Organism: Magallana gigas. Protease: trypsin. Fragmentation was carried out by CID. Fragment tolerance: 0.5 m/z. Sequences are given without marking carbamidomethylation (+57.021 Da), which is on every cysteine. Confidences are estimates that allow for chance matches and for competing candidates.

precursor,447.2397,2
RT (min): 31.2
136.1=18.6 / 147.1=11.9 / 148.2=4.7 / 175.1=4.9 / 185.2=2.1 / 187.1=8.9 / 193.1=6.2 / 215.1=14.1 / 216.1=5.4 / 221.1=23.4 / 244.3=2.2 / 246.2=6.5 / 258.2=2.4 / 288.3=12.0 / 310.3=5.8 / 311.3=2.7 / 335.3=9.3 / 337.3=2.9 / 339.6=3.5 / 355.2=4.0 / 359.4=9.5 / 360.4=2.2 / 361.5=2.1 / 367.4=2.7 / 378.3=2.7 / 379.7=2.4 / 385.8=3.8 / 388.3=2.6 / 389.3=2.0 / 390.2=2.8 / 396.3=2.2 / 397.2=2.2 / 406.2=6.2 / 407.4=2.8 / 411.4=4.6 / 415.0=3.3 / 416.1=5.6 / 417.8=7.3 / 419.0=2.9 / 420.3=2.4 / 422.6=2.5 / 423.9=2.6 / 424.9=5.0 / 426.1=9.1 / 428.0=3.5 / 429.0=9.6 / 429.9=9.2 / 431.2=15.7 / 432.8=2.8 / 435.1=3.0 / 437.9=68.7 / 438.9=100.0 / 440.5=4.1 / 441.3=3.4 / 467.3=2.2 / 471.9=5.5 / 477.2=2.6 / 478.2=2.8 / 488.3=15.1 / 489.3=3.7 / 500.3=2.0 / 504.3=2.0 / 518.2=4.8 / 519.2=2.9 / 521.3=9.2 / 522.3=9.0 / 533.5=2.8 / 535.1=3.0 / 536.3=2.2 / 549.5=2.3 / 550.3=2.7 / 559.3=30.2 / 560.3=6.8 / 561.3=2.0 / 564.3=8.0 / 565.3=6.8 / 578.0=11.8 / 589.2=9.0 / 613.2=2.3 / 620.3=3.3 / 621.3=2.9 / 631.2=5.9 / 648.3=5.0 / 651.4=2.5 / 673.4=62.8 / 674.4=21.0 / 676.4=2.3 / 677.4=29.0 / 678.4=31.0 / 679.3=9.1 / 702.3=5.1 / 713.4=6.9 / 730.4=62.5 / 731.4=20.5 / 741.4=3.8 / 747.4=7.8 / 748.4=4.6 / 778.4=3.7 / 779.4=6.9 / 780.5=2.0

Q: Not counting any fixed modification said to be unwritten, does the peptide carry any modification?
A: Nope.

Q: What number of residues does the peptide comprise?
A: A total of 8 residues.

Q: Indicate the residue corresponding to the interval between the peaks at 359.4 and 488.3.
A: The distance between the peaks is 128.9, which fits the residue mass of glutamate (E), 129.0.

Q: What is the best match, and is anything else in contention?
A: YGNAELVK [99%]

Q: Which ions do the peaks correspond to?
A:
147.1 y1
246.2 y2
359.4 y3
488.3 y4
559.3 y5
673.4 y6
730.4 y7
221.1 b2
335.3 b3
406.2 b4
648.3 b6
747.4 b7
713.4 y7-NH3
518.2 b5-NH3
193.1 a2
437.9 parent-H2O++
360.4 y3 iso1
489.3 y4 iso1
560.3 y5 iso1
674.4 y6 iso1
731.4 y7 iso1
748.4 b7 iso1

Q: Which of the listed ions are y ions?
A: y1, y2, y3, y4, y5, y6 and y7.

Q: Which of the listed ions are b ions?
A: b2, b3, b4, b6 and b7.

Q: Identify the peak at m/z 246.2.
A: m/z 246.2 represents y2, namely the last 2 residues (VK), charge 1+.

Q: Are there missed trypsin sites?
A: No site was missed.